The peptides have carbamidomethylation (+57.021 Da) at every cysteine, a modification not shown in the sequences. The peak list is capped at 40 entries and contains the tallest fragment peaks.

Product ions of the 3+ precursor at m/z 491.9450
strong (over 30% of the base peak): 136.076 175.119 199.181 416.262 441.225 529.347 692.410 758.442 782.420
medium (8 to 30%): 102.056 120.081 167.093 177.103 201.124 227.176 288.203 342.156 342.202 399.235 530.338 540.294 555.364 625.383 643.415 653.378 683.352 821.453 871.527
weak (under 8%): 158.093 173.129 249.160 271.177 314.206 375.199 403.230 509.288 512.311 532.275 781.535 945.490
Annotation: 102.056: immonium E, 158.093: y1-NH3+, 175.119: y1+, 249.160: b4++, 271.177: y2-NH3+, 288.203: y2+, 399.235: y4-NH3+, 416.262: y4+
Best hit: QLRVVM(ox)SEVAGLR (90%)
Chemical formula: C62H112N20O19S
Mass error: -0.1 ppm
Matched intensity: 20%
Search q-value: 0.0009
From protein: Uncharacterized protein (Tb06.3A7.660, Q585C9)
Protein positions: 82-94
Organism: Trypanosoma brucei
Observed mass: 1472.813 Da
Stretches of unproven order: Q1-V4, V5-V9, A10-G11

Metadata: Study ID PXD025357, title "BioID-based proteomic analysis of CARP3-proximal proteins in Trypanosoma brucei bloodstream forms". The sample comes from Trypanosoma brucei. BioID streptavidin enrichment; short SDS-PAGE single band, reduction, alkylation, in-gel trypsin digest; nanoLC C18 108 min gradient on Q Exactive, positive mode, top-12 data-dependent HCD. Experimental condition: material: cells; time: bloodstream form. Proteolysis: trypsin. The peptides were measured on Q Exactive. Charge deconvolution was applied to those fragments whose charge was readable.